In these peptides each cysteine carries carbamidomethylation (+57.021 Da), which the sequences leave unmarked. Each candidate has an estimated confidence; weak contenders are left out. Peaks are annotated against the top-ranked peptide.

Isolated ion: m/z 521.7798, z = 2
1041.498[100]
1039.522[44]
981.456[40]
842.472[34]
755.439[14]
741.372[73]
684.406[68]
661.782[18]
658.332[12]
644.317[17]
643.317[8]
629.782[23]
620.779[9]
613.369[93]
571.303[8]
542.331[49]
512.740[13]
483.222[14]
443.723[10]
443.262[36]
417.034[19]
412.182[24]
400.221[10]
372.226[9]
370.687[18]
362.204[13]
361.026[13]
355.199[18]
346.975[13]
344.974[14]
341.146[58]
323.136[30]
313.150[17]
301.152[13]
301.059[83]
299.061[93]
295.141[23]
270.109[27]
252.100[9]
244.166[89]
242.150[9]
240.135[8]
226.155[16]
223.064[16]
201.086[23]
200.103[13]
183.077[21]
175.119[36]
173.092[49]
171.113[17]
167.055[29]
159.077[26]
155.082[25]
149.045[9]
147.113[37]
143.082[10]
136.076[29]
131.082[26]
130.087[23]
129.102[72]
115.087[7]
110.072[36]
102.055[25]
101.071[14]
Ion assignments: 101.071 is imm(Q); 102.055 is a1; 129.102 is y1-18; 130.087 is y1-17; 147.113 is y1; 173.092 is a2; 183.077 is b2-18; 201.086 is b2; 226.155 is y2-18; 242.150 is int AAV; 244.166 is y2; 270.109 is b3-18; 301.152 is int ASAA; 341.146 is b4-18; 355.199 is y3-17; 372.226 is y3; 412.182 is b5-18; 443.262 is y4; 483.222 is b6-18; 542.331 is y5; 613.369 is y6; 684.406 is y7; 755.439 is y8; 842.472 is y9
Plausible peptides:
* EASAAAVAQPK	99%
PTMs: none
Chemical formula: C44H75N13O16
Precursor error: -0.4 ppm
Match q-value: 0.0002
Observed mass: 1041.545 Da
Stretches of unproven order: E1-A2

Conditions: The sample was taken from Trypanosoma brucei. Sample conditions: material: cells; time: bloodstream form. The peptides result from digestion with trypsin. The instrument was Q Exactive. Peaks come from MaxQuant's processed lists, in which most multiply charged fragments are given as 1+.